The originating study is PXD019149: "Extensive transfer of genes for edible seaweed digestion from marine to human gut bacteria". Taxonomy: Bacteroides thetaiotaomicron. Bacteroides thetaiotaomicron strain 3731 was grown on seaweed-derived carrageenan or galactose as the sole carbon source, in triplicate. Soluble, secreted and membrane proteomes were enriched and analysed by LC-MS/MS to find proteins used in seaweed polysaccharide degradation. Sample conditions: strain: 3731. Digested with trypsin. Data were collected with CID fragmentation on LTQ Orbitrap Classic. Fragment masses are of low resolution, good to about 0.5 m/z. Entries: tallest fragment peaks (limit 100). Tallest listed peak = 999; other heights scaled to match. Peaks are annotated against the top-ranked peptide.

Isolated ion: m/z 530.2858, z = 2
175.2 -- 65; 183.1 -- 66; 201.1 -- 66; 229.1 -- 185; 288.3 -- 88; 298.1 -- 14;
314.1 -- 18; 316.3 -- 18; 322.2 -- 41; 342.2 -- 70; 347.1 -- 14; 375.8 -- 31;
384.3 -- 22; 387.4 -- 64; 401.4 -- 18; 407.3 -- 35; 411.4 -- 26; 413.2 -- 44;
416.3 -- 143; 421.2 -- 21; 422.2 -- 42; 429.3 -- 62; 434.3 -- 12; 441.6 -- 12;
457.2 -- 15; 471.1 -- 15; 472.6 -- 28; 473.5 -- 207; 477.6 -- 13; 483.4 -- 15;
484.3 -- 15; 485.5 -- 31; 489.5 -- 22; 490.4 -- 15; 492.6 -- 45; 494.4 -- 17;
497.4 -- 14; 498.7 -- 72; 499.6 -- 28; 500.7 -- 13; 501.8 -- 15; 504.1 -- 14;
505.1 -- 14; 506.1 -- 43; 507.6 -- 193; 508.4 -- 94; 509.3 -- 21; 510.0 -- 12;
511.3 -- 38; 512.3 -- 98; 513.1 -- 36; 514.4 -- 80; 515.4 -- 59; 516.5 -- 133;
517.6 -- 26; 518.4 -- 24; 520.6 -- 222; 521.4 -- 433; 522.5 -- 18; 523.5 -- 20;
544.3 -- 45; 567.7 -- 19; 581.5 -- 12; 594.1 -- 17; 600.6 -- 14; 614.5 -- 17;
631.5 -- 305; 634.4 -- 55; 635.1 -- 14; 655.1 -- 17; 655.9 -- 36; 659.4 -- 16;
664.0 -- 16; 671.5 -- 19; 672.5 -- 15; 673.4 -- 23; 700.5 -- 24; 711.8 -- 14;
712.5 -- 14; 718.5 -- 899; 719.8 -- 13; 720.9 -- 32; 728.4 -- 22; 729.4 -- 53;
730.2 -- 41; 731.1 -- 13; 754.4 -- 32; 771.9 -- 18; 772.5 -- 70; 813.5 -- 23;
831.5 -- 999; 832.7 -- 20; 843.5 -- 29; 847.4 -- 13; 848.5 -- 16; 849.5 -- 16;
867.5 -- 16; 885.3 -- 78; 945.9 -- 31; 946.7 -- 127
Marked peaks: 175.2: y1 | 201.1: a2 | 229.1: b2 | 288.3: y2 | 342.2: b3 | 387.4: y3 | 411.4: b4-H2O | 416.3: y7^2+ | 429.3: b4 | 516.5: y4 | 517.6: y4 iso1 | 521.4: p-H2O^2+ | 544.3: b5 | 631.5: y5 | 673.4: b6 | 700.5: y6-H2O | 718.5: y6 | 754.4: b7-H2O | 772.5: b7 | 813.5: y7-H2O | 831.5: y7 | 946.7: y8
First choice: IDISDEVLR
Probability: 0.99
PTMs: none; Theoretical neutral mass: 1058.5608 Da; Precursor mass error: -3.5 ppm; Share of listed intensity explained: 59%; Neutral mass: 1058.557 Da